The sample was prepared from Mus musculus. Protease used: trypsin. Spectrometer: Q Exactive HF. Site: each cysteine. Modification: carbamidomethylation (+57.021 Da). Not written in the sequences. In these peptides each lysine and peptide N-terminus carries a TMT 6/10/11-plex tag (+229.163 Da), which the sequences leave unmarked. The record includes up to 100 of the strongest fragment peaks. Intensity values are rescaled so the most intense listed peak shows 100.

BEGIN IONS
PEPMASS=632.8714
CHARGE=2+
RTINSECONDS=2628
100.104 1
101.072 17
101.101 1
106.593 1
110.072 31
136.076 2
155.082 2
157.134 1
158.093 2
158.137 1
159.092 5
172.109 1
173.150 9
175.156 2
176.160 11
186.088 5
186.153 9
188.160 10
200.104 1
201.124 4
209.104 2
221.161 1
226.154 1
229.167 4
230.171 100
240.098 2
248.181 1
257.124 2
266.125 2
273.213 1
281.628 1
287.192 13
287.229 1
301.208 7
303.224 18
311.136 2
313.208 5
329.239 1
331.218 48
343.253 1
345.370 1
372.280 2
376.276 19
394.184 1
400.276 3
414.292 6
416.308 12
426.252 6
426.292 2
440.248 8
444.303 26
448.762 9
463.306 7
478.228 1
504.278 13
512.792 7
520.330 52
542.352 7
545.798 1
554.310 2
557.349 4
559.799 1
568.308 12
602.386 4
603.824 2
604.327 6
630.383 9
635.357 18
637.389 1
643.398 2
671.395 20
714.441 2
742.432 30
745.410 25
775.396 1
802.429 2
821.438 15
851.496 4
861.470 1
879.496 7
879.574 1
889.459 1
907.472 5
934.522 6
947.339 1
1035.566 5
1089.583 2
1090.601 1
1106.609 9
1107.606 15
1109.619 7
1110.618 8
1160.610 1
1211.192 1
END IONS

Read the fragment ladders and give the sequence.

Charge 2+ and m/z 632.8714 put the neutral mass of the precursor at 1263.728 Da.

y ladder, read from the C-terminal end, beginning with water plus a proton (19.018):
y1 376.276: +357.258 = K(+229.16)
y2 463.306: +87.030 = S
y3 520.330: +57.024 = G
y4 635.357: +115.027 = D
y5 821.438: +186.081 = W
y6 934.522: +113.084 = L/I
Gap between the last y ion and the whole peptide (MH+): 330.21 = T with the terminal +229.16

b ions, from the N-terminus, starting at a proton (1.007):
b1 331.218: +330.211 = T with the terminal +229.16
b2 444.303: +113.085 = L/I
b3 630.383: +186.080 = W
b4 745.410: +115.027 = D
b5 802.429: +57.019 = G
b6 889.459: +87.030 = S
Remainder from the last b ion to MH+ minus water: 357.27 = K(+229.16)

The peptide that matches is TIWDGSK, with a calculated mass of 1263.723 Da. The mass differences alone cannot distinguish L from I.

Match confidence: 0.99
Fragment assignments:
* 230.17 = whole tag
* 520.33 = y3
* 331.22 = b1
* 444.30 = b2
* 745.41 = b4
* 376.28 = y1
* 635.36 = y4
* 303.22 = a1
* 821.44 = y5
* 416.31 = a2
* 630.38 = b3
* 463.31 = y2
* 934.52 = y6
* 159.09 = imm(W)
* 602.39 = a3
* 426.29 = b2-H2O
* 802.43 = b5
* 861.47 = a6
* 889.46 = b6